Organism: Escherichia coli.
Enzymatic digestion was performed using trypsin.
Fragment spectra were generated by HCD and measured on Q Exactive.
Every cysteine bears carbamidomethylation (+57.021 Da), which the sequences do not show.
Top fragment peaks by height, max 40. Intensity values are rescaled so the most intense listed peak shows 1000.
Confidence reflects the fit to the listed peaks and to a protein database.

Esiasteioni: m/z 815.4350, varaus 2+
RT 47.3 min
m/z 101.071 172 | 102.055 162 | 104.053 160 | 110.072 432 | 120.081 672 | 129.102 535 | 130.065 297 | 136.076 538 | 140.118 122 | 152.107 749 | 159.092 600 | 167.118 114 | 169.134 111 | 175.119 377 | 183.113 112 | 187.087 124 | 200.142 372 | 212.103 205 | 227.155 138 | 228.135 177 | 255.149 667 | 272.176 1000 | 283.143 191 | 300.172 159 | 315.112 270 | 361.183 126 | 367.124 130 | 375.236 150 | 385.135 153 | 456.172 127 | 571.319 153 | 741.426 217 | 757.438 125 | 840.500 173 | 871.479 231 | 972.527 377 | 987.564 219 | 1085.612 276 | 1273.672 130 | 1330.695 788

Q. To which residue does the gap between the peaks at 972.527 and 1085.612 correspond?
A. The interval measures 113.085 and matches leucine or isoleucine (L/I), residue mass 113.084.

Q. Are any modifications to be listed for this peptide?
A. Yes. To report: crotonylation on K10.

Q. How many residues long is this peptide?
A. Length: 13 residues.

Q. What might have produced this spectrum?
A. WLGGMLTNWK(cr)TVR
Posterior probability: 99%

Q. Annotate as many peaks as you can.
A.
104.05 → immonium M
159.09 → immonium W
175.12 → y1
228.14 → int LGG
272.18 → a2
300.17 → b2
375.24 → y3
757.44 → y5
871.48 → y6
972.53 → y7
1085.61 → y8
1273.67 → y10
1330.70 → y11